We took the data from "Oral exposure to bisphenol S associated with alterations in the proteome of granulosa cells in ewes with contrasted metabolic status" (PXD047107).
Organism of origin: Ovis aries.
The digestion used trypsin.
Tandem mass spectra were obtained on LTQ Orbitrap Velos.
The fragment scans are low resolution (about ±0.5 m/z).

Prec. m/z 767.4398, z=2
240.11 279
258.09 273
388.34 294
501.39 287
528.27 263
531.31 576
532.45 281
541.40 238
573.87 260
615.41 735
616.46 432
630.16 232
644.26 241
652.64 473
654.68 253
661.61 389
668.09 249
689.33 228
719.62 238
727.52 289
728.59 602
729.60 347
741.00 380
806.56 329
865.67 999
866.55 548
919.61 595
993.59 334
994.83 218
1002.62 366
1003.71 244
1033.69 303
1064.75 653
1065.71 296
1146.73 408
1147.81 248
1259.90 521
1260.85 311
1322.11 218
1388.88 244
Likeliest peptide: VIEQAQHINLLQK - 99%
Mods: none | Calculated monoisotopic mass: 1532.8675 Da | Precursor error: -1.6 ppm | Measured neutral mass: 1532.865 Da | Order not shown by the fragments: V1-I2, E3-Q4, Q12-K13
Marked peaks:
- y3, 388.34
- y4, 501.39
- b5, 541.40
- b10++, 573.87
- y5, 615.41
- y11++, 661.61
- y6, 728.59
- y6 iso1, 729.60
- b7, 806.56
- y7, 865.67
- y7 iso1, 866.55
- b8, 919.61
- y8, 993.59
- b9, 1033.69
- y9, 1064.75
- y9 iso1, 1065.71
- b10, 1146.73
- b10 iso1, 1147.81
- b11, 1259.90
- b11 iso1, 1260.85